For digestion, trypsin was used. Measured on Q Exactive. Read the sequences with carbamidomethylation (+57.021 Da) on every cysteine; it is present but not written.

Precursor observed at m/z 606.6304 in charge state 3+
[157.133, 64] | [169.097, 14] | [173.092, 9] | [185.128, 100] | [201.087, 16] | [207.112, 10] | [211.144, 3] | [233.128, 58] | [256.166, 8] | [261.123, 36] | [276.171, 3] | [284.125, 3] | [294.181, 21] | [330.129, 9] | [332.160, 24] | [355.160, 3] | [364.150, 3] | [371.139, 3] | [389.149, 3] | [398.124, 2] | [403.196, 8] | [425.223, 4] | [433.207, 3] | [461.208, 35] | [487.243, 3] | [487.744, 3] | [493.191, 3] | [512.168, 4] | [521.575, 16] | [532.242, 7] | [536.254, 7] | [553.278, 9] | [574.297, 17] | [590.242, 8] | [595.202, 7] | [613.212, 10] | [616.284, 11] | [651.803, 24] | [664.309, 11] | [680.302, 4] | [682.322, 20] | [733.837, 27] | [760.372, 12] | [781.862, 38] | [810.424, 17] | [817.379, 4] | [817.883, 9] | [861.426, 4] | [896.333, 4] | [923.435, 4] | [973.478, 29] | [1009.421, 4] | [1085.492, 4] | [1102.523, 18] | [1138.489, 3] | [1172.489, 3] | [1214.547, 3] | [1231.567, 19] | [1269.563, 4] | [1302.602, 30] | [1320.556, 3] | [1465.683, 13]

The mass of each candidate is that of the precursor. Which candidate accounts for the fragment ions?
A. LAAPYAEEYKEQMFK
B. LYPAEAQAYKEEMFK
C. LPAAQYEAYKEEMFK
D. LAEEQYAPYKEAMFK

Which one? A, LAAPYAEEYKEQMFK. Tally of matched b and y ions: 17 for A, 4 for B, 5 for C and 4 for D.

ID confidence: 99%
Assigned peaks: [(157.133, "a2"), (169.097, "int(AP)"), (173.092, "int(AE-CO)"), (185.128, "b2"), (201.087, "int(AE)"), (233.128, "int(PY-CO)"), (256.166, "b3"), (261.123, "int(PY)"), (276.171, "y2-H2O"), (294.181, "y2"), (330.129, "int(AEE)"), (332.160, "int(APY)"), (364.150, "int(YAE)"), (371.139, "int(EQM-H2O)"), (389.149, "int(EQM)"), (403.196, "int(AAPY)"), (425.223, "y3"), (487.243, "y7^2+"), (487.744, "y7^2+ M+1"), (493.191, "int(YAEE)"), (521.575, "y12^3+"), (536.254, "y4-NH3"), (553.278, "y4"), (590.242, "int(PYAEE)"), (616.284, "y9^2+"), (651.803, "y10^2+"), (664.309, "y5-H2O"), (682.322, "y5"), (781.862, "y12^2+"), (810.424, "y6"), (817.379, "y13^2+"), (973.478, "y7"), (1085.492, "y8-NH3"), (1102.523, "y8"), (1214.547, "y9-NH3"), (1231.567, "y9"), (1302.602, "y10"), (1465.683, "y11")]